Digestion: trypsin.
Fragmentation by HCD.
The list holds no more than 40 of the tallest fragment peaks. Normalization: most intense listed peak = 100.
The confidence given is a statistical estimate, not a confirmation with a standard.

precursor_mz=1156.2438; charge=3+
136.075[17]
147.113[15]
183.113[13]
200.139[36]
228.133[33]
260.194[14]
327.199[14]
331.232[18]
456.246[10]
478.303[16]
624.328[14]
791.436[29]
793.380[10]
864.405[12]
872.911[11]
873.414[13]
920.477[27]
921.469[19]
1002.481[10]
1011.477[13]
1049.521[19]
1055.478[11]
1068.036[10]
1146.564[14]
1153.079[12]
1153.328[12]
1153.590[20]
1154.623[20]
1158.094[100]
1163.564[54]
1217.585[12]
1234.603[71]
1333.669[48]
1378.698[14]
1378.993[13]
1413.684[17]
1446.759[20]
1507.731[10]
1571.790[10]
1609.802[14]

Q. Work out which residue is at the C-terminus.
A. It is lysine (K).

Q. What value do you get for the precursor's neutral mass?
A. Applying (m/z − 1.00728) × 3 yields 3465.710 Da.

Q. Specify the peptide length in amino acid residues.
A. Peptide length = 32 residues.

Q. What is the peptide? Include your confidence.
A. QVVESVGNQMGVGKESDIYIVANEEGQQFALK (confidence 99%)

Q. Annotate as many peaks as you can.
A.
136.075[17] Imm-Y
147.113[15] y1
183.113[13] n/a
200.139[36] a2
228.133[33] b2
260.194[14] y2
327.199[14] b3
331.232[18] y3
456.246[10] b4
478.303[16] y4
624.328[14] b6-H2O
791.436[29] y7
793.380[10] n/a
864.405[12] b17-NH3^2+
872.911[11] b17^2+
873.414[13] b17^2+ isotope
920.477[27] y8
921.469[19] n/a
1002.481[10] b19-NH3^2+
1011.477[13] n/a
1049.521[19] y9
1055.478[11] b10-NH3
1068.036[10] n/a
1146.564[14] n/a
1153.079[12] n/a
1153.328[12] n/a
1153.590[20] n/a
1154.623[20] n/a
1158.094[100] n/a
1163.564[54] y10
1217.585[12] y11-NH3
1234.603[71] y11
1333.669[48] y12
1378.698[14] n/a
1378.993[13] n/a
1413.684[17] n/a
1446.759[20] y13
1507.731[10] n/a
1571.790[10] n/a
1609.802[14] y14

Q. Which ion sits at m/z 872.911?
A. The ion at m/z 872.911 is b17^2+, corresponding to the first 17 residues (QVVESVGNQMGVGKESD), charge 2+.

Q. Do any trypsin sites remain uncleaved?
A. 1; cleavage was missed after K14.

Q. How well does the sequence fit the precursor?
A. theoretical_mz=1156.2435; error=+0.3 ppm.